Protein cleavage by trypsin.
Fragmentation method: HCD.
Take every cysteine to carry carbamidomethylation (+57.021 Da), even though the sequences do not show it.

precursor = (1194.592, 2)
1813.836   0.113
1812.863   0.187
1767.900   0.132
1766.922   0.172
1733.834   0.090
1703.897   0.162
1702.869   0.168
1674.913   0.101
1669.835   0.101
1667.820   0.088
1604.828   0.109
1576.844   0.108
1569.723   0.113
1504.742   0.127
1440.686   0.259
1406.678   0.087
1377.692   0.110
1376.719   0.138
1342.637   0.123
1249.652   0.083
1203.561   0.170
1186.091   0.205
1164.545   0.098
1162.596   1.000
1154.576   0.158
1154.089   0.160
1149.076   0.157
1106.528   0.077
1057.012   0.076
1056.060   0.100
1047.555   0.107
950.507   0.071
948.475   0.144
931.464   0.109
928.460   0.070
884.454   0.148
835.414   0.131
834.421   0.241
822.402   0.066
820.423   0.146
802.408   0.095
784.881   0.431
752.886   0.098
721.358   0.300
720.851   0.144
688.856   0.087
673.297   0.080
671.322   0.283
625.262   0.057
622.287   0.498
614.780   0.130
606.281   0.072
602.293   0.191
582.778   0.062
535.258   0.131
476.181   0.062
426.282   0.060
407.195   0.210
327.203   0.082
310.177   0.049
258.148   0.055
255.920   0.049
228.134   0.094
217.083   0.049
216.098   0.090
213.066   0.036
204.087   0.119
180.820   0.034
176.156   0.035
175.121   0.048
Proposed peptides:
1. M[Oxidation]MHTRPEESLLVQVVSQMEK (0.70)
2. MM[Oxidation]HTRPEESLLVQVVSQMEK (0.30)
The site of the modification is ambiguous.
Assignments, assuming the first:
mz,ion
216.10,internal-SQ
217.08,internal-ES
228.13,internal-VQ
258.15,y2-H2O
327.20,internal-VQV
407.20,y3
476.18,internal-SQME
535.26,y4
614.78,b10++
622.29,y5
671.32,b11++
673.30,b5
720.85,b12++
721.36,y6
784.88,b13++
802.41,y7-H2O
820.42,y7
834.42,b14++
931.46,y8-NH3
948.48,y8
1047.56,y9
1057.01,b18++
1162.60,prec-CH4SO++
1164.55,b10-CH4SO
1186.09,prec-NH3++
1440.69,b12
1667.82,b14
1766.92,b15